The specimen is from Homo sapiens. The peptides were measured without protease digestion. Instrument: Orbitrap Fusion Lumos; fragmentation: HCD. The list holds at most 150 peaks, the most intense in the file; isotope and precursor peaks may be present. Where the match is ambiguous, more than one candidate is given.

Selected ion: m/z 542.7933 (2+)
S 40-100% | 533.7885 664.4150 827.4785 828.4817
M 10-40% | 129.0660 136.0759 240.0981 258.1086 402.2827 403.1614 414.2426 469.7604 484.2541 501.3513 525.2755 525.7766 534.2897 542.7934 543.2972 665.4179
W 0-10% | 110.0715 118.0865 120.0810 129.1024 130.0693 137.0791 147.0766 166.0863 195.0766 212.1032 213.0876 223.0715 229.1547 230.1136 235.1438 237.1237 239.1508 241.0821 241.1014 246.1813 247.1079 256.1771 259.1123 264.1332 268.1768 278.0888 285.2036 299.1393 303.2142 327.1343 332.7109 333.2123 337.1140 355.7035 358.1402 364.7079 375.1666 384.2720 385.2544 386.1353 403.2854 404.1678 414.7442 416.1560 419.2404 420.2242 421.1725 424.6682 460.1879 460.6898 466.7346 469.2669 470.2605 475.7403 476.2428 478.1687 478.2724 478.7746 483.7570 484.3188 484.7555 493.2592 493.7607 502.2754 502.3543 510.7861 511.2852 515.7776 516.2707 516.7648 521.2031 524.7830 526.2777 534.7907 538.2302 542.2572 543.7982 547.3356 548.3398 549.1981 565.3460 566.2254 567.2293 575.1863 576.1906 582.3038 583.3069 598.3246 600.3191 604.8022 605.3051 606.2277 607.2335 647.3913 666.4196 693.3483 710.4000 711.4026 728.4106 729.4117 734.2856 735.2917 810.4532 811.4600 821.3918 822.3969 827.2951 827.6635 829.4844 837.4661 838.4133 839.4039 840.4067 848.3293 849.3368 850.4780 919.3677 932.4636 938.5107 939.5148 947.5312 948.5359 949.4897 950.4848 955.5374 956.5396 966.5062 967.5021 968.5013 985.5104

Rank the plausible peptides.
1. EQYYVRKV (high)

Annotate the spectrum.
y1: 118.0865
Y immonium: 136.0759
Y immonium iso1: 137.0791
y2-NH3: 229.1547
a2: 230.1136
b2-H2O: 240.0981
b2-NH3: 241.0821
b2-H2O iso1: 241.1014
y2: 246.1813
int. VR: 256.1771
b2: 258.1086
b2 iso1: 259.1123
int. RK: 285.2036
int. YY-CO: 299.1393
int. YY: 327.1343
y5 2+: 332.7109
y5 2+ iso1: 333.2123
y3-H2O: 384.2720
y3-NH3: 385.2544
y3: 402.2827
b3-H2O: 403.1614
y3 iso1: 403.2854
b3-H2O iso1: 404.1678
y6 2+: 414.2426
y6 2+ iso1: 414.7442
int. YVR: 419.2404
b3: 421.1725
y7-NH3 2+: 469.7604
y7-NH3 2+ iso1: 470.2605
b7-NH3 2+: 475.7403
b7-NH3 2+ iso1: 476.2428
y7 2+: 478.2724
y7 2+ iso1: 478.7746
b7 2+: 484.2541
b7 2+ iso1: 484.7555
y4: 501.3513
y4 iso1: 502.3543
precursor-H2O 2+: 533.7885
precursor-H2O 2+ iso1: 534.2897
precursor-H2O 2+ iso2: 534.7907
precursor 2+: 542.7934
precursor 2+ iso1: 543.2972
precursor 2+ iso2: 543.7982
int. YVRK: 547.3356
int. YVRK iso1: 548.3398
b4-H2O: 566.2254
b4-H2O iso1: 567.2293
int. YYVR: 582.3038
int. YYVR iso1: 583.3069
y5-NH3: 647.3913
y5: 664.4150
y5 iso1: 665.4179
y5 iso2: 666.4196
y6-NH3: 810.4532
y6-NH3 iso1: 811.4600
b6-H2O: 821.3918
b6-H2O iso1: 822.3969
y6: 827.4785
y6 iso1: 828.4817
y6 iso2: 829.4844
b6: 839.4039
b6 iso1: 840.4067
y7-NH3: 938.5107
y7-NH3 iso1: 939.5148
b7-H2O: 949.4897
b7-H2O iso1: 950.4848
y7: 955.5374
y7 iso1: 956.5396
b7: 967.5021
b7 iso1: 968.5013